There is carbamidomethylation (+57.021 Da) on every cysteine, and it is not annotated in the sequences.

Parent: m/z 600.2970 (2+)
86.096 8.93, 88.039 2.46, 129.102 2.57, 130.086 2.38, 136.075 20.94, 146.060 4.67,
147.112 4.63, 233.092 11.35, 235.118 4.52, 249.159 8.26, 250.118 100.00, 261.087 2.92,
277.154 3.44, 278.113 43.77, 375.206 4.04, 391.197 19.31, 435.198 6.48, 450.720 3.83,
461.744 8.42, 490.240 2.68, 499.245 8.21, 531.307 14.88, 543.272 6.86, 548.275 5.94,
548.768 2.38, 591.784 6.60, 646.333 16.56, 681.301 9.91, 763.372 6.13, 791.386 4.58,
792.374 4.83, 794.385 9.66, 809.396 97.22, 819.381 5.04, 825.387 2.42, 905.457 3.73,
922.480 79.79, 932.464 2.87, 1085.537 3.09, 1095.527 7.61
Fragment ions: 147.11 [y(1) +K], 375.21 [y(3) +PM], 531.31 [y(4) +R], 646.33 [y(5) +D], 809.40 [y(6) +Y], 922.48 [y(7) +I], 461.74 [y(7)^2], 1085.54 [y(8) +Y], 543.27 [y(8)^2], 278.11 [b(2) +NY], 391.20 [b(3) +I], 825.39 [b(6) +YDR], 129.10 [y(1)-18], 130.09 [y(1)-17], 791.39 [y(6)-18], 792.37 [y(6)-17], 905.46 [y(7)-17], 261.09 [b(2)-17], 250.12 [a(2)], 591.78 [precursor-17^2], 249.16 [int YI-28], 277.15 [int YI], 435.20 [int YDR], 86.10 [L/I immonium], 88.04 [D immonium], 136.08 [Y immonium]
Assignment: NYIYDRPMK [0.99]
Elemental formula: C54H82N14O15S
Precursor mass error: -0.9 ppm
Matched intensity: 85%
Stretches of unproven order: P7-M8

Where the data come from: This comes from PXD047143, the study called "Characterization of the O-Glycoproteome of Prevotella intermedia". The sample was sourced from Prevotella intermedia ATCC 25611 = DSM 20706. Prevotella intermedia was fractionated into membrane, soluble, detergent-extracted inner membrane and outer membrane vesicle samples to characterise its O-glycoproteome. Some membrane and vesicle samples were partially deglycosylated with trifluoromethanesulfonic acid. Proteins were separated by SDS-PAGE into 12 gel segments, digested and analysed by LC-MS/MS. Recorded for this sample: strain: ATCC 25611. For digestion, trypsin was used. Acquisition was done on Orbitrap Fusion Lumos.